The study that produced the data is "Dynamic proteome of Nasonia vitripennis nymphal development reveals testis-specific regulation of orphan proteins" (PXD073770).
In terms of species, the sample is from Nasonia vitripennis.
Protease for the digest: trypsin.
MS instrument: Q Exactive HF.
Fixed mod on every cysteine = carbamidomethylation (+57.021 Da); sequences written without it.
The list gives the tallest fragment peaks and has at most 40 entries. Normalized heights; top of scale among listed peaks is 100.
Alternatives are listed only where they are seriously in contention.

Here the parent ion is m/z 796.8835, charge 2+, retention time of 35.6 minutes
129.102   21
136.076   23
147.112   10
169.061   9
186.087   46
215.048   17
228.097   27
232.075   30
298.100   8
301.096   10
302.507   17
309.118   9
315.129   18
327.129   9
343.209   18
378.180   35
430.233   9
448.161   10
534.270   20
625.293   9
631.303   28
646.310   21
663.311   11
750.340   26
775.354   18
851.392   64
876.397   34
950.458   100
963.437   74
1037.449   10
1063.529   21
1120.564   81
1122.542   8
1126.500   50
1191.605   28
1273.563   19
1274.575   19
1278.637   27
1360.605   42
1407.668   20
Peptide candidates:
1. GQESAGIVTSEGVCAK, 99%
Modified residues: only the fixed ones
Mass error: +0.8 ppm
Cleavages seen: 11 of 15
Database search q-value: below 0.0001
From protein: Amidophosphoribosyltransferase (100122121, A0A7M7HC93)
Protein's organism: Nasonia vitripennis
Measured neutral mass: 1591.752 Da
Residues whose order the peaks leave open: G1-Q2, G6-I7, G12-V13, C14-A15
Labelled peaks: 129.102 y1-H2O | 147.112 y1 | 169.061 b2-NH3 | 186.087 b2 | 232.075 internal-CA | 298.100 b3-NH3 | 315.129 b3 | 378.180 y3 | 534.270 y5 | 625.293 b7-H2O | 631.303 y13-NH3 2+ | 663.311 y6 | 750.340 y7 | 851.392 y8 | 950.458 y9 | 1120.564 y11 | 1191.605 y12 | 1278.637 y13 | 1407.668 y14